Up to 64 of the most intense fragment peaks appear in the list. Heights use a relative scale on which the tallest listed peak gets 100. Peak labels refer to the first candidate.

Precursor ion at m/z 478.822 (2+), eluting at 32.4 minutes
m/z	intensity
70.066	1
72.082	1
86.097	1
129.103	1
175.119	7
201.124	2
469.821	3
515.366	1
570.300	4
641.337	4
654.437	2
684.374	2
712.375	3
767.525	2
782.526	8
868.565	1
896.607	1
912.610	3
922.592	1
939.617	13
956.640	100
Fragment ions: 175.12 y1+; 515.37 y4+; 654.44 b6+; 782.53 b7+; 767.53 y6-NH3+; 868.57 y7-NH3+; 469.82 precursor-H2O++; 956.64 precursor+; 72.08 V immonium; 86.10 L/I immonium
Proposed peptides:
* ATLRLVKR - highly likely, 90%
Modifications: none | Elemental formula: C42H81N15O10 | Protein: Melanocyte protein PMEL (PMEL, P40967) | Residues: 462-469 | Precursor neutral mass: 955.629 Da

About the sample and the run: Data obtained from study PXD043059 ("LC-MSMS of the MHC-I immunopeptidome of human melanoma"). Species: Homo sapiens. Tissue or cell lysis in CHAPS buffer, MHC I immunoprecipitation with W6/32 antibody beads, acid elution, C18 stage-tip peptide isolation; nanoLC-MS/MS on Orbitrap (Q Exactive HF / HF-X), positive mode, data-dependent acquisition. Conditions of this sample: extract: MHC class I immunoprecipitated peptides. Prep note: protease digestion skipped.